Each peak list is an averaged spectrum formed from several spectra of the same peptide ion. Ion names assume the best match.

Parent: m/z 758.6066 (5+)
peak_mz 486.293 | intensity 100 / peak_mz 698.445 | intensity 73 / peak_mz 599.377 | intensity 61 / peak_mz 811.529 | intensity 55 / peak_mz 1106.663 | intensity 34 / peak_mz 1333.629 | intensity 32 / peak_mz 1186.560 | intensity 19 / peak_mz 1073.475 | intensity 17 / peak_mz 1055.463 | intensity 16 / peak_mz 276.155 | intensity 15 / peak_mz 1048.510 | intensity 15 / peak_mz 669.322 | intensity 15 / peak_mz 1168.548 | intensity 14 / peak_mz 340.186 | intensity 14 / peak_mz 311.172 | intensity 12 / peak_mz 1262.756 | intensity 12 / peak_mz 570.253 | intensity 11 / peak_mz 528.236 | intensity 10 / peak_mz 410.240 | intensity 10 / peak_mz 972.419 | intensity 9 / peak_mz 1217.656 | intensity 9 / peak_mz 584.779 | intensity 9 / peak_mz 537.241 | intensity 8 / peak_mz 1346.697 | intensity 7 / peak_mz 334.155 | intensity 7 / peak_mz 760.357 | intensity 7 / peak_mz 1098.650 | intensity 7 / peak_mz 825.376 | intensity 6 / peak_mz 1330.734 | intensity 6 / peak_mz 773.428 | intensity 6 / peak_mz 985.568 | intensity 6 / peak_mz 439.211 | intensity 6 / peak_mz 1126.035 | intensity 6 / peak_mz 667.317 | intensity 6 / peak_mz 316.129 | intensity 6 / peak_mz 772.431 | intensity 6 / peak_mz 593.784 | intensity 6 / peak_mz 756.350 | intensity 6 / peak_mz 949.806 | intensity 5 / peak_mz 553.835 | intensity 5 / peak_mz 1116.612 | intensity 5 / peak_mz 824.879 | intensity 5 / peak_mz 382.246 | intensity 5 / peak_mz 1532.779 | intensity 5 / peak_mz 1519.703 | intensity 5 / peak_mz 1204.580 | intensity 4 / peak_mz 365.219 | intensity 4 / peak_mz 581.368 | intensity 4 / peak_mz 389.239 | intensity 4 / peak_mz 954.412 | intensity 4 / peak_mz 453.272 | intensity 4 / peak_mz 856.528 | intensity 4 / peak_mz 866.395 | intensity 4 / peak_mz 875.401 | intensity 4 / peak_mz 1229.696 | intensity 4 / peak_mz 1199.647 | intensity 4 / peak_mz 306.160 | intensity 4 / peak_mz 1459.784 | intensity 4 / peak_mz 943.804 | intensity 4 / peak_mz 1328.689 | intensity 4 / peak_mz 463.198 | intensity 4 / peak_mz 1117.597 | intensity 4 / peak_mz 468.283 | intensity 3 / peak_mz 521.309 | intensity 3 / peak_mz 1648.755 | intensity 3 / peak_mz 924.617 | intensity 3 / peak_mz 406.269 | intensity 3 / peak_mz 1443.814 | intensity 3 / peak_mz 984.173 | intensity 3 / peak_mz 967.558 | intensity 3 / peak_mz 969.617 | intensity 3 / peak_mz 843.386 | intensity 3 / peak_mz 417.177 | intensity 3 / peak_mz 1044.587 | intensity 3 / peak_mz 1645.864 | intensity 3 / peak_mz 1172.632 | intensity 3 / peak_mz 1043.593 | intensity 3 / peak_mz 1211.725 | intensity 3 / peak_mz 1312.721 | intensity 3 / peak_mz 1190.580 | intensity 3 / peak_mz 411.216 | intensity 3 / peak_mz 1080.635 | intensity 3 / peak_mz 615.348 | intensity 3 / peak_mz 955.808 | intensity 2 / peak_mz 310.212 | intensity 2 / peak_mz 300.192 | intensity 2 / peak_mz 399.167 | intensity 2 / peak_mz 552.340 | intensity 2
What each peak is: 486.293 y4 | 698.445 y6 | 599.377 y5 | 811.529 y7 | 1333.629 b12 | 1186.560 b11 | 1073.475 b10 | 1055.463 b10-H2O | 276.155 y2 | 669.322 b6 | 1168.548 b11-H2O | 340.186 internal PIE | 570.253 b5 | 528.236 b10-H2O++ | 972.419 b9 | 584.779 b11-H2O++ | 537.241 b10++ | 334.155 internal FW | 760.357 b13++ | 825.376 b8-H2O | 439.211 b4 | 1126.035 b19++ | 667.317 b12++ | 316.129 internal WE | 593.784 b11++ | 756.350 b7 | 824.879 b14++ | 1519.703 b13 | 581.368 y5-H2O | 389.239 y3 | 954.412 b9-H2O | 453.272 internal LPIE | 866.395 b15-H2O++ | 875.401 b15++ | 306.160 internal FW-CO | 463.198 internal FWE | 1117.597 y30+++ | 468.283 y4-H2O | 1648.755 b14 | 924.617 y8 | 406.269 y7++ | 843.386 b8 | 417.177 internal WET | 411.216 a4 | 955.808 b26+++ | 310.212 internal VLP | 300.192 y5++ | 399.167 internal WET-H2O
Match: VAMHMVSSETLFWETMEKLKALGASSILVLPIEK (confident)
PTMs: none | Intensity explained: 73% | Protein: ATP phosphoribosyltransferase (hisG, P60757) | Order taken from the database: V1-H4, M16-L19, K20-S26, E33-K34

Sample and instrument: The sample was prepared from Escherichia coli. Fragmentation method: HCD.